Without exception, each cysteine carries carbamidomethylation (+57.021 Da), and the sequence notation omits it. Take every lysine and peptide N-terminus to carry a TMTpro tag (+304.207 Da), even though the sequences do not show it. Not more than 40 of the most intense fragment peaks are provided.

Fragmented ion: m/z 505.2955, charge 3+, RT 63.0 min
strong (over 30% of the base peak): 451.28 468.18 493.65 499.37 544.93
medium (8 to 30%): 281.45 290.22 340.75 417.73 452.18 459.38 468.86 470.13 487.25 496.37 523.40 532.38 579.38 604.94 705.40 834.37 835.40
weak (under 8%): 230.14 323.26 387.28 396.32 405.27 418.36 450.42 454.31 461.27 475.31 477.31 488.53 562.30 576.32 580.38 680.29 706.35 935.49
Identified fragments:
ion	m/z
y2++	290.22
y3++	340.75
y4-H2O++	396.32
y4++	405.27
b5++	417.73
y1+	451.28
y1+ iso1	452.18
b6-H2O++	459.38
b6++	468.18
y5++	470.13
b2+	475.31
precursor-H2O+++	499.37
b7-H2O++	523.40
b7++	532.38
y2-NH3+	562.30
b3+	576.32
y2+	579.38
y2+ iso1	580.38
y3+	680.29
b4+	705.40
b4+ iso1	706.35
b5+	834.37
b5+ iso1	835.40
b6+	935.49
Likeliest peptide: GITEETQK
Confidence: high, 99%
Mods: only the fixed ones
Mass error: +0.1 ppm
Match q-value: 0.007
Protein: Mediator of RNA polymerase II transcription subunit 14 (MED14, O60244)
Location: 692-699
Taxon: Homo sapiens
Neutral mass: 1512.865 Da

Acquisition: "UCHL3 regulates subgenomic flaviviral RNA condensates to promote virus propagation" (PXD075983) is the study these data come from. Derived from Homo sapiens. Sample conditions: strain: HEK293; material: streptavidin pulldown of cell lysate; extract: biotinylated proteins (BASU proximity labelling, streptavidin enrichment); mixed conditions: ZIKV sfRNA-BoxB or control RNA motif, Zika virus or mock infection. enzyme=trypsin. Instrument used: Q Exactive HF. Fragmentation used: CID. The fragment scans are low resolution (about ±0.5 m/z).